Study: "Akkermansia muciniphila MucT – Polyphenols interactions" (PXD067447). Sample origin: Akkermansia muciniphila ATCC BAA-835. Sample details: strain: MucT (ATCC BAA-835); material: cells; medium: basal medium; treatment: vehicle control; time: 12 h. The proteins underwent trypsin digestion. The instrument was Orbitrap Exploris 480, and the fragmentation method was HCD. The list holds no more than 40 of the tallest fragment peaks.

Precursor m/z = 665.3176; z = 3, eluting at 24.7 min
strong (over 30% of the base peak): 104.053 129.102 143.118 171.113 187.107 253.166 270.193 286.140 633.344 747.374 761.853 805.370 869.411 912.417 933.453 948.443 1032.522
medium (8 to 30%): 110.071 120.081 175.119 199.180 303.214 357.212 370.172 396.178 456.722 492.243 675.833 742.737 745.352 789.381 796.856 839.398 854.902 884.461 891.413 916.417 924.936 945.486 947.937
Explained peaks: y8 at 933.453, y15²⁺ at 805.370, b3 at 286.140, y1-H2O at 129.102, a2 at 143.118, y17²⁺ at 912.417, y7 at 747.374, b2 at 171.113, y18²⁺ M+1 at 948.443, y9 at 1032.522, int(VS) at 187.107, y14²⁺ at 761.853, y18²⁺ at 947.937, y16²⁺ at 854.902, y12²⁺ at 675.833, y2 at 303.214, immonium F at 120.081, y15-NH3²⁺ at 796.856
Plausible peptides:
1) VADVSGDNGFVWNGGTDRK, high, 99%
Elemental formula: C85H128N26O30
Bond coverage: 10 of 18
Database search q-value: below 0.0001
Protein match: Outer membrane autotransporter barrel domain protein (Amuc_1283, B2URM3)
Residues: 1503-1521